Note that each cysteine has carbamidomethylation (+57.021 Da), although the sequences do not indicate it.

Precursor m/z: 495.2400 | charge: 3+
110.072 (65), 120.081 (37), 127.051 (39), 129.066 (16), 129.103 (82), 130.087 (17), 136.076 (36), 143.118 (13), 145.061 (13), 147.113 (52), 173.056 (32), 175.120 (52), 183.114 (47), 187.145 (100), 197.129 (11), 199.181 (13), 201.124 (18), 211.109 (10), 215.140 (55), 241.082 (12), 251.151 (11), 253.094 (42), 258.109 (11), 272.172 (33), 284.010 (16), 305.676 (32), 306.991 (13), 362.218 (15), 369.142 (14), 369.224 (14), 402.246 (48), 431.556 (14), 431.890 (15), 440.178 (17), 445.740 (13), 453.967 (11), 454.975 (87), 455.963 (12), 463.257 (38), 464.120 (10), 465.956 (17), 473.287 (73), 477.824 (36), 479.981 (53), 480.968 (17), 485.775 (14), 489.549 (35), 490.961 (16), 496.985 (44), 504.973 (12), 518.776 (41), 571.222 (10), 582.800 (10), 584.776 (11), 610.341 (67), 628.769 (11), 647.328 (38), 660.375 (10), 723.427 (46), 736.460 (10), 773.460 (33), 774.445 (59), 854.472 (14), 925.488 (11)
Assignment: GDQEQ[+0.9840]AMLHAVQR
Chance of being right: 65%
Runners-up: GDQ[+0.9840]EQAMLHAVQR, probability 35%
Precursor neutral mass: 1482.698 Da
Interpreted peaks (top candidate): y1 (175.120), y3 (402.246), y4 (473.287), y5 (610.341), y5^2+ (305.676), y6 (723.427), y6^2+ (362.218), y7 (854.472), y8^2+ (463.257), b2 (173.056), y11-18^2+ (647.328), a2 (145.061), imm(H) (110.072)

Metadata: The sample was prepared from Homo sapiens. The digest was prepared with trypsin. Method used for fragmentation: HCD.